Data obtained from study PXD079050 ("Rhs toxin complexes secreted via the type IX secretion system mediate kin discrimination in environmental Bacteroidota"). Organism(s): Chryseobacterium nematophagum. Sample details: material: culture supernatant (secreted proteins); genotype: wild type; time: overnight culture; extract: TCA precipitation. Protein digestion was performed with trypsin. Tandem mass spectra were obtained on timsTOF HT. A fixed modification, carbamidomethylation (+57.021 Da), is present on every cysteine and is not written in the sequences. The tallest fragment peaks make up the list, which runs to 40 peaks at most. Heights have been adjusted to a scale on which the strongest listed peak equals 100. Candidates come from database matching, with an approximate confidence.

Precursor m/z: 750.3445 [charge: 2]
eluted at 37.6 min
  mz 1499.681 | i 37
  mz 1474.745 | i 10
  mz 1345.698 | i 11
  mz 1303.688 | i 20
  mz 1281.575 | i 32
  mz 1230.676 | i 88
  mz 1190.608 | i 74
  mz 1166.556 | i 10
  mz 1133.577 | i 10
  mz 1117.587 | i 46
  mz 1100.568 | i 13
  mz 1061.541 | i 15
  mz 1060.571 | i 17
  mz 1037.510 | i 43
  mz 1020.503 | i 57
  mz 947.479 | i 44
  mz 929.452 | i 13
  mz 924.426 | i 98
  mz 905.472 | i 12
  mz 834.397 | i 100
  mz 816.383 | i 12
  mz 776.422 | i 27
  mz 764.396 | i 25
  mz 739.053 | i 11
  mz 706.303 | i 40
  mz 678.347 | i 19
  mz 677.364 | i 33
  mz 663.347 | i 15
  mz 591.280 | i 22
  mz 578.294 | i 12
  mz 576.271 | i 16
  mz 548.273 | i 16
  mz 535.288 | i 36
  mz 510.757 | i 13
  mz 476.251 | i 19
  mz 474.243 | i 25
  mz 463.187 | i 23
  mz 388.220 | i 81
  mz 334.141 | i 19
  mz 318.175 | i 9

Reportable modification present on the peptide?
Nope.

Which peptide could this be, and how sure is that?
{"FADELCTQFPGSK": "high, 99%"}

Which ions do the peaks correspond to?
388.220	y4
535.288	y5 +F
663.347	y6 +Q
764.396	y7 +T
924.426	y8 +C
1037.510	y9 +L
1166.556	y10 +E
1281.575	y11 +D
334.141	b3 +FAD
463.187	b4 +E
576.271	b5 +L
548.273	a5
1499.681	precursor
Likely co-fragmented peptide: KGTQYVVQDLGIIKDDASNGK/3 at m/z 750.40, with y5 476.251, b5 578.294, b6 677.364, y7 706.303, y8 834.397, y9 947.479, y10 1060.571, y11 1117.587, y12 1230.676, y13 1345.698